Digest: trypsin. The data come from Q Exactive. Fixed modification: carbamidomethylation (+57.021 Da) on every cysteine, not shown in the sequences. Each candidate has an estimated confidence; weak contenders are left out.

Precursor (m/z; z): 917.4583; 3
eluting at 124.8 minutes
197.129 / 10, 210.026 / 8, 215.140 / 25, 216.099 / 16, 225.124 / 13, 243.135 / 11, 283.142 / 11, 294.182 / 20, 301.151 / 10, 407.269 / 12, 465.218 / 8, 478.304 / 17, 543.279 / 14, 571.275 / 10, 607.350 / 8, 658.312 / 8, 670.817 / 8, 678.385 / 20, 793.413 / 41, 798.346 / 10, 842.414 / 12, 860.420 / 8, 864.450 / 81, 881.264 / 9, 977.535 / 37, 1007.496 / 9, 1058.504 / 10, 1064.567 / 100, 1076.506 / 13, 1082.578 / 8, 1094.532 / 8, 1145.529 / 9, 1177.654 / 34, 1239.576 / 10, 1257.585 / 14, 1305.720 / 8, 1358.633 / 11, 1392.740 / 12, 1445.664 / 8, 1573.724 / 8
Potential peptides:
1) ELDGKPGYFSYTSQLSIADAEALFK (confident)
Molecular formula: C126H188N28O41
Precursor mass error: +1.6 ppm
Bonds covered: 17 of 24
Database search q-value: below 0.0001
Precursor neutral mass: 2749.353 Da
Residues the ladder does not order: E1-L2, D3-K5, P6-Y8, S10-Y11, F24-K25
Marked peaks: 1064.567 y10; 864.450 y8; 793.413 y7; 977.535 y9; 1177.654 y11; 215.140 a2; 294.182 y2; 678.385 y6; 478.304 y4; 216.099 int SQ; 1257.585 b11; 543.279 b5; 225.124 b2-H2O; 1076.506 b10-H2O; 1392.740 y13; 842.414 b8-H2O; 407.269 y3; 243.135 b2; 1358.633 b12; 301.151 int DGK; 1239.576 b11-H2O; 1007.496 b9; 1573.724 b14; 860.420 b8; 607.350 y5; 1305.720 y12; 465.218 int PGYF; 1445.664 b13; 670.817 b12-H2O^2